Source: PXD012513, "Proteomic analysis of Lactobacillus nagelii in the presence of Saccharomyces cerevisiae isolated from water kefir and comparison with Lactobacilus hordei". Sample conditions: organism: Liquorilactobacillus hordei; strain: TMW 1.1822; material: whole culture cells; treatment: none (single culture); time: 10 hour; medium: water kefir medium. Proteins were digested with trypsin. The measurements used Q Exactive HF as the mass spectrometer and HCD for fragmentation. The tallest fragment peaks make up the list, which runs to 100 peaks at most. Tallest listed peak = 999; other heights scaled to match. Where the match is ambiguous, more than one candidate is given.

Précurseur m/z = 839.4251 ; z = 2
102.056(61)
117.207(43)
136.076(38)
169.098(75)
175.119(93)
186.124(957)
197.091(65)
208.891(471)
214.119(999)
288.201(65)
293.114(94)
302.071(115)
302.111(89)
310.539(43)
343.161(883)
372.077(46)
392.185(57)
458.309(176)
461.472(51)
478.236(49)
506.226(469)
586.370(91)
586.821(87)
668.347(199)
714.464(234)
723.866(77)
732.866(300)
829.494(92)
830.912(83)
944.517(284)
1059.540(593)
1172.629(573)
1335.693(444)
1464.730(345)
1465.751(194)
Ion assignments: 175.12 y1 +R, 288.20 y2 +I, 458.31 y4 +GI, 586.37 y5 +Q, 714.46 y6 +K, 829.49 y7 +D, 944.52 y8 +D, 1059.54 y9 +D, 1172.63 y10 +I, 586.82 y10^2, 1335.69 y11 +Y, 668.35 y11^2, 1464.73 y12 +E, 732.87 y12^2, 214.12 b2 +NV, 343.16 b3 +E, 506.23 b4 +Y, 723.87 y12-H2O^2, 197.09 b2-NH3, 186.12 a2, 830.91 prec-NH3^2, 293.11 int EY, 392.19 int VEY, 102.06 imm. E, 136.08 imm. Y
Rank 1: NVEYIDDDKQGIIR [99%]
Calculated mass: 1676.8370 Da
Intensity explained: 86%
Cleavages seen: 11 of 13
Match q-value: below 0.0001
Taxon: Liquorilactobacillus hordei
Observed mass: 1676.836 Da
Order taken from the database: N1-V2, G11-I12